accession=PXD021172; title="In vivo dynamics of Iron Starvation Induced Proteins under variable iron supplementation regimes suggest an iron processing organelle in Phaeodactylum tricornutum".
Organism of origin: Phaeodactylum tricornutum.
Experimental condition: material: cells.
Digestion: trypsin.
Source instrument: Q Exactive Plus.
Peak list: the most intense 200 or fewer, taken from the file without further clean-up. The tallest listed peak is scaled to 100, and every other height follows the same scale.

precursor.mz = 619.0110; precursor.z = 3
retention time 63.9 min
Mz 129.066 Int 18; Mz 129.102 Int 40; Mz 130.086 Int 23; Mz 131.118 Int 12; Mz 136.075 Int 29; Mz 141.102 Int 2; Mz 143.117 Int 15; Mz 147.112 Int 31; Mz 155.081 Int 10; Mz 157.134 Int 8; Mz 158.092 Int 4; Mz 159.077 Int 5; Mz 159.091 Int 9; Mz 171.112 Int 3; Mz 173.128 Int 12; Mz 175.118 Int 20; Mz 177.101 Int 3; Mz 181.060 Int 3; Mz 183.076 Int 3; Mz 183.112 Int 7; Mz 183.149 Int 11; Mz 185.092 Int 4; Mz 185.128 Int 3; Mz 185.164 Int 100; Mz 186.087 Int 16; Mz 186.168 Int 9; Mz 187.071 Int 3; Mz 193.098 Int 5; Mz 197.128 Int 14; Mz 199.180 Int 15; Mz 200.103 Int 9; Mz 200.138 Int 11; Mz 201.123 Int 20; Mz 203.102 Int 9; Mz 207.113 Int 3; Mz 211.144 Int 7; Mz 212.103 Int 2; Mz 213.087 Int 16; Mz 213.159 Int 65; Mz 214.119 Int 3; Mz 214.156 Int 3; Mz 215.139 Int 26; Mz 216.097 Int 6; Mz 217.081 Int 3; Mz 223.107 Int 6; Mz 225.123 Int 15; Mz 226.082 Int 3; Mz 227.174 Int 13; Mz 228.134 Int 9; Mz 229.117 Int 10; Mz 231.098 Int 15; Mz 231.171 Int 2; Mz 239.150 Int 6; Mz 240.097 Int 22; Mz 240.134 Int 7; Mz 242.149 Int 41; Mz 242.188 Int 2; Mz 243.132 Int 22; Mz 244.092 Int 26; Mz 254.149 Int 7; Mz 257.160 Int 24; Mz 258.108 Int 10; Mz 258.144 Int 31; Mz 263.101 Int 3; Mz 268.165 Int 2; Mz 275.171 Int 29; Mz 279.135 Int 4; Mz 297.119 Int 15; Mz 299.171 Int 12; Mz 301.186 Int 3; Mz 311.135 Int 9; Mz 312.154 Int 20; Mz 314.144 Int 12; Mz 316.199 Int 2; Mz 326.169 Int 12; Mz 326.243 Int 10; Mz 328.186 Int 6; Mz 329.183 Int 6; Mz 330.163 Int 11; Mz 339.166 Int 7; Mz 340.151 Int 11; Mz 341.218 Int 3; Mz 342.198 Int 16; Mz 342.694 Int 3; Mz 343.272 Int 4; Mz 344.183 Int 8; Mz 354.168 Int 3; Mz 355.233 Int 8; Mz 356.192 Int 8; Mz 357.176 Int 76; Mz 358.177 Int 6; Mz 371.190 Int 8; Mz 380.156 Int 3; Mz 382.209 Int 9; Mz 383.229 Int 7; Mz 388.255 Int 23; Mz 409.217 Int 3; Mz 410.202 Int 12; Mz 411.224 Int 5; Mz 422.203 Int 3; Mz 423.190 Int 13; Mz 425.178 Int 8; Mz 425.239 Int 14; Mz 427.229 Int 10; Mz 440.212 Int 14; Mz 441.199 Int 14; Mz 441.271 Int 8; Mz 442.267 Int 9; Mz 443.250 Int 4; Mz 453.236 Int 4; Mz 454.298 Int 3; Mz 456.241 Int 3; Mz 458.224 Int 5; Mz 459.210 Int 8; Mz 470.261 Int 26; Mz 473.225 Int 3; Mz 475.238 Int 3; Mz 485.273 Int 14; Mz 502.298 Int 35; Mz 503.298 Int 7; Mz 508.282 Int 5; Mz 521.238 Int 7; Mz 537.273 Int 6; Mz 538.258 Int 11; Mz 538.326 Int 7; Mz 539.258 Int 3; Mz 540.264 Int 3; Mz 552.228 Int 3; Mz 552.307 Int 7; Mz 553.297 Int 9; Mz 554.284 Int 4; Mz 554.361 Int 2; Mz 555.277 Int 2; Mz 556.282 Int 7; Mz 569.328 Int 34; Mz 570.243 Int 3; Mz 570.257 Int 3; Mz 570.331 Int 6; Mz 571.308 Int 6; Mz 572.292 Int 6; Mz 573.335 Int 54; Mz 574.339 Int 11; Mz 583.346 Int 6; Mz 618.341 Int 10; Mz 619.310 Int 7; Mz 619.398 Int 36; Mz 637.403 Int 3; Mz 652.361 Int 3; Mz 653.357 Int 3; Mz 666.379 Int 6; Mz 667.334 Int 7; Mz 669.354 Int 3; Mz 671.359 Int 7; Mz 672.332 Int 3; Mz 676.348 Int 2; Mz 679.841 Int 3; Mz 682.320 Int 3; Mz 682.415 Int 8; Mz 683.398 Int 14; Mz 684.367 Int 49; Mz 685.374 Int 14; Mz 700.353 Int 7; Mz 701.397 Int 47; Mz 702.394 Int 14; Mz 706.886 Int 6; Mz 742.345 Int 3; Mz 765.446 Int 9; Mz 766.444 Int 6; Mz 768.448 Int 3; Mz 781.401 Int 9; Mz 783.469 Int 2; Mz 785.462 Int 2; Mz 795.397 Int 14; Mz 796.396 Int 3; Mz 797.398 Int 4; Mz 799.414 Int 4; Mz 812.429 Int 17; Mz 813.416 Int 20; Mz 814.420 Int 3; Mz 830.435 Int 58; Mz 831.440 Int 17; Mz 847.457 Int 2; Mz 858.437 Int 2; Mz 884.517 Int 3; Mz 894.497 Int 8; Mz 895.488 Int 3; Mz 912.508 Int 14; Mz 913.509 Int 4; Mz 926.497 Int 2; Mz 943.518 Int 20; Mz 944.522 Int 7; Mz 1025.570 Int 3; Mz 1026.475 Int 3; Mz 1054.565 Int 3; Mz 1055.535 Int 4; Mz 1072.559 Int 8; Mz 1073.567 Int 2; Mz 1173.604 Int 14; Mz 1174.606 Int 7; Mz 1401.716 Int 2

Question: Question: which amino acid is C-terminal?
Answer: The residue is lysine (K).

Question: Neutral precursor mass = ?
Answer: The m/z less the proton mass (1.00728), all multiplied by 3, is 1854.011 Da.

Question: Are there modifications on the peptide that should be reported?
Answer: The answer is no.

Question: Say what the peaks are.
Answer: 147.112 = y1 | 275.171 = y2 | 388.255 = y3 | 502.298 = y4 | 573.335 = y5 | 701.397 = y6 | 830.435 = y7 | 943.518 = y8 | 1072.559 = y9 | 1173.604 = y10 | 1401.716 = y12 | 213.159 = b2 | 326.243 = b3 | 454.298 = b4 | 569.328 = b5 | 682.415 = b6 | 912.508 = b8 | 129.102 = y1-H2O | 130.086 = y1-NH3 | 257.160 = y2-H2O | 258.144 = y2-NH3 | 485.273 = y4-NH3 | 684.367 = y6-NH3 | 812.429 = y7-H2O | 926.497 = y8-NH3 | 1055.535 = y9-NH3 | 552.307 = b5-NH3 | 765.446 = b7-H2O | 894.497 = b8-H2O | 185.164 = a2 | 158.092 = internal-AN-CO | 186.087 = internal-AN | 197.128 = internal-IT-H2O | 199.180 = internal-IL-CO | 200.103 = internal-QA | 200.138 = internal-NL-CO | 201.123 = internal-DI-CO | 203.102 = internal-TE-CO | 213.087 = internal-TE-H2O | 214.156 = internal-LQ-CO | 215.139 = internal-IT | 216.097 = internal-QD-CO | 225.123 = internal-EL-H2O | 227.174 = internal-IL | 228.134 = internal-NL | 229.117 = internal-DI | 231.098 = internal-TE | 240.097 = internal-EQ-H2O | 242.149 = internal-LQ | 243.132 = internal-EL | 244.092 = internal-QD | 258.108 = internal-EQ | 299.171 = internal-ANL | 312.154 = internal-DIT-H2O | 314.144 = internal-QAN | 326.169 = internal-ITE-H2O | 330.163 = internal-DIT | 344.183 = internal-ITE | 355.233 = internal-ILQ | 356.192 = internal-NLQ | 357.176 = internal-LQD | 371.190 = internal-LEQ | 427.229 = internal-QANL | 458.224 = internal-QDIT | 459.210 = internal-DITE | 470.261 = internal-ILQD | 473.225 = internal-TELE | 186.168 = a2 13C | 358.177 = internal-LQD 13C | 503.298 = y4 13C | 570.331 = b5 13C | 574.339 = y5 13C | 685.374 = y6-NH3 13C | 702.394 = y6 13C | 766.444 = b7-H2O 13C | 831.440 = y7 13C | 913.509 = b8 13C | 944.522 = y8 13C | 1073.567 = y9 13C | 1174.606 = y10 13C

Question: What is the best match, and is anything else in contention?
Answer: VILQDITELEQANLQK - very high

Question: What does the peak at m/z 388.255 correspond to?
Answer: For m/z 388.255, the assignment is y3: the last 3 residues (LQK), charge 1+.

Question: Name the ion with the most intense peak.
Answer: m/z 185.164 is assigned as a2, that is, the first 2 residues (VI), charge 1+, minus CO.

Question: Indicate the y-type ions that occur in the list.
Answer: y1, y2, y3, y4, y5, y6, y7, y8, y9, y10 and y12.

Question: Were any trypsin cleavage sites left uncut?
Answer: No site was missed.